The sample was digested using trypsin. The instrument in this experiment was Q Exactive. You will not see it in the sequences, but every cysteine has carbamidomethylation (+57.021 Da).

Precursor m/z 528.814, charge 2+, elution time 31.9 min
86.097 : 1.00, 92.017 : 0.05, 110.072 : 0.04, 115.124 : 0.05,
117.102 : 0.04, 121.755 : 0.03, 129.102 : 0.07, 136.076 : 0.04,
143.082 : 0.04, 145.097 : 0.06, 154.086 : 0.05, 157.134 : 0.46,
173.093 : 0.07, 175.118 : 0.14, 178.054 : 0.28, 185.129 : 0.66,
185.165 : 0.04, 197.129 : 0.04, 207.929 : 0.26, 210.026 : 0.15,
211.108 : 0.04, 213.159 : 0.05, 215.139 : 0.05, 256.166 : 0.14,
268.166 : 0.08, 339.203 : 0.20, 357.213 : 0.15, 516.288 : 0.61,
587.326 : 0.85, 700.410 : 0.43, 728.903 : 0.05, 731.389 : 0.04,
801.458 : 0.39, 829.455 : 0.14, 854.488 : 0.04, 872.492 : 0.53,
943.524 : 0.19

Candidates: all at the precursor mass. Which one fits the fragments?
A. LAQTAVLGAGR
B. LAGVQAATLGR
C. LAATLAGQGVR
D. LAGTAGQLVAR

Best fit: C

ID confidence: 0.99
Peak identities: 86.097 [imm. L/I], 143.082 [AA internal], 145.097 [AT-CO internal], 157.134 [a2], 173.093 [AT internal], 175.118 [y1], 185.129 [b2], 197.129 [TL-H2O internal], 215.139 [TL internal], 256.166 [b3], 339.203 [b4-H2O], 357.213 [b4], 516.288 [y5], 587.326 [y6], 700.410 [y7], 801.458 [y8], 854.488 [y9-H2O], 872.492 [y9], 943.524 [y10]